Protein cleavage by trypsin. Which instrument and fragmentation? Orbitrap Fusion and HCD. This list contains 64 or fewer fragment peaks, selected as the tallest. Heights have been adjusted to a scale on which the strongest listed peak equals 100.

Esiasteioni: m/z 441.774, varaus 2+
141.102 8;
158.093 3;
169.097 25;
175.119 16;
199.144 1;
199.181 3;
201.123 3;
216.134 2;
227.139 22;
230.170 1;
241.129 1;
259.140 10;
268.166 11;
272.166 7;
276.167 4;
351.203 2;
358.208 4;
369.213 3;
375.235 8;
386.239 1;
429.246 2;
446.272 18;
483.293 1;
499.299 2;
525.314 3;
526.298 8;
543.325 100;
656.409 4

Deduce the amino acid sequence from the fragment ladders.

Precursor m/z 441.774 at 2+ works out to 881.533 Da neutral mass.

Series: y; read from: C-terminus; start: water plus a proton (19.018):
y1 175.119: +156.101 = R
y2 276.167: +101.048 = T
y3 375.235: +99.068 = V
y4 446.272: +71.037 = A
y5 543.325: +97.053 = P
y6 656.409: +113.084 = L/I
Last y ion to MH+: 226.13 = an unassigned stretch

From these steps alone: [226.13 Da]LPAVTR. Any L could be I.

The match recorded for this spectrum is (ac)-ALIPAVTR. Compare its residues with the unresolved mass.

226.13 = (ac)-AL (calculated 226.132)
Calculated mass 881.533 Da; observed 881.533 Da.

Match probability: 0.99
Labelled peaks: 141.102 -> internal-PA-28, 158.093 -> y1-17, 169.097 -> internal-PA, 175.119 -> y1, 199.144 -> a2, 201.123 -> internal-VT, 227.139 -> b2, 259.140 -> y2-17, 268.166 -> internal-PAV, 272.166 -> y5^2, 276.167 -> y2, 358.208 -> y3-17, 369.213 -> internal-PAVT, 375.235 -> y3, 429.246 -> y4-17, 446.272 -> y4, 525.314 -> y5-18, 526.298 -> y5-17, 543.325 -> y5, 656.409 -> y6